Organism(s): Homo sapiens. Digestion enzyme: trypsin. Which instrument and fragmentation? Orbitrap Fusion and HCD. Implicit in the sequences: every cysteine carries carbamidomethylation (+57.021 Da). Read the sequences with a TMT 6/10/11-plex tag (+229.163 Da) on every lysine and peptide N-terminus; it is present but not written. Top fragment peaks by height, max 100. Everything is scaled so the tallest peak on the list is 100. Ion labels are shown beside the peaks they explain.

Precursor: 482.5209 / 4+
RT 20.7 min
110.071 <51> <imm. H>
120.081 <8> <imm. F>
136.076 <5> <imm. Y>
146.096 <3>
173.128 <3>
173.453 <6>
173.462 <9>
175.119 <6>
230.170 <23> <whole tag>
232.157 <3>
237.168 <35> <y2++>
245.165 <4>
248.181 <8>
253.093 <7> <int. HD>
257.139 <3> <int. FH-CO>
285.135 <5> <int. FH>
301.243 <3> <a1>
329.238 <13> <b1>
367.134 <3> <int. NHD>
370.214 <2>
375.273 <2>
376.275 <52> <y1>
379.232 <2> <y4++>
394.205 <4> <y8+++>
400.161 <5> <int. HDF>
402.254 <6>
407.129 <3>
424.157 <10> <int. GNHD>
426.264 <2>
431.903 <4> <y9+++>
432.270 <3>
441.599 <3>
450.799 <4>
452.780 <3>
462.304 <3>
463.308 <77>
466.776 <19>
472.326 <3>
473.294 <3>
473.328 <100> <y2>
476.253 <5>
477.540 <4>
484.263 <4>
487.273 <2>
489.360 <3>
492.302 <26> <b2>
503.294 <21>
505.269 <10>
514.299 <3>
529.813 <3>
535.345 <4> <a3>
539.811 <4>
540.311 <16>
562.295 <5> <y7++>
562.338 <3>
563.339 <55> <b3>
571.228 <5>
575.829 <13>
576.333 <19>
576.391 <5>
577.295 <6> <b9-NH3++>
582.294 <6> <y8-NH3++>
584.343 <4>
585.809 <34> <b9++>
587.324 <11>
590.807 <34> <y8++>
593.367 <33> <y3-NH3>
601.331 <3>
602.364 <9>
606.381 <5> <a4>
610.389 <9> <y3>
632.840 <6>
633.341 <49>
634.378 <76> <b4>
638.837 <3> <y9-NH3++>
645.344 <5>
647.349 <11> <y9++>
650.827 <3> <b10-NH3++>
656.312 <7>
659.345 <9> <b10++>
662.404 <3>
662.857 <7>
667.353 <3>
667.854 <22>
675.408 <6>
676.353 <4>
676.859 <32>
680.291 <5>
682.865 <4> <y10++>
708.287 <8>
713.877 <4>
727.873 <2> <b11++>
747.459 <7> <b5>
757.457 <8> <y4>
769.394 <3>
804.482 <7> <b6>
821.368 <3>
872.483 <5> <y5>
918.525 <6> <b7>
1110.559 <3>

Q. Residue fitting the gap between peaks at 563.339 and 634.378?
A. The two peaks differ by 71.039; this matches alanine (A), residue mass 71.037.

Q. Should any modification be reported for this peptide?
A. No, none.

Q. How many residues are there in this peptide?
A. It has 13 residues.

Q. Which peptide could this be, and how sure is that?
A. {"VYAALGNHDFHPK": "99%"}

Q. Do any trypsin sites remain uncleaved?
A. Missed cleavages: none.

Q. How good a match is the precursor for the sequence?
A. The theoretical value, m/z 482.5202, yields a relative error of +1.4 ppm.